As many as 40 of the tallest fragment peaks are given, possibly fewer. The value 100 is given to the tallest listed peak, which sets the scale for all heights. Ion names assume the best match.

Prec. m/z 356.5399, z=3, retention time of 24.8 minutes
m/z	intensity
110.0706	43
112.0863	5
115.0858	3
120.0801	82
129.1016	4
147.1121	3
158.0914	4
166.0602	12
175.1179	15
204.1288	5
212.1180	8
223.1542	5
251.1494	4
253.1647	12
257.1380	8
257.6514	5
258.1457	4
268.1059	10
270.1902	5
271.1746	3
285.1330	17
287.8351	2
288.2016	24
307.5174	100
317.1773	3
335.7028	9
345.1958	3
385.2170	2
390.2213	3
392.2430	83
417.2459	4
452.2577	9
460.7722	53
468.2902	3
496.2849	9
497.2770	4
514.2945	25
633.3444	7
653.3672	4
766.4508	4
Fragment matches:
- y1 +R, 175.1179
- y2 +L, 288.2016
- y3 +E, 417.2459
- y4 +P, 514.2945
- y4(2+), 257.6514
- y5(2+) +R, 335.7028
- y6(2+) +L, 392.2430
- y7(2+) +H, 460.7722
- y7(3+), 307.5174
- b2 +FH, 285.1330
- y1-17, 158.0914
- y2-18, 270.1902
- y2-17, 271.1746
- y4-18, 496.2849
- y5-17, 653.3672
- y6-17, 766.4508
- y7-17(2+), 452.2577
- a2, 257.1380
- internal-HL-28, 223.1542
- internal-HL, 251.1494
- imm. H, 110.0706
- imm. R-17, 112.0863
- imm. F, 120.0801
Best hit: FHLRPELR
Confidence in the match: very high
Elemental formula: C49H78N16O11
Calculated monoisotopic mass: 1066.6036 Da
Organism: Homo sapiens
Precursor neutral mass: 1066.598 Da

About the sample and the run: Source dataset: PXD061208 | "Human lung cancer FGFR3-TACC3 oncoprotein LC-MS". The sample was sourced from Homo sapiens. Sample conditions: strain: A549; material: cell lysate immunoprecipitate; extract: anti-FLAG immunoprecipitation. The proteins underwent trypsin digestion. Fragmentation by HCD; spectra measured on Orbitrap Exploris 480.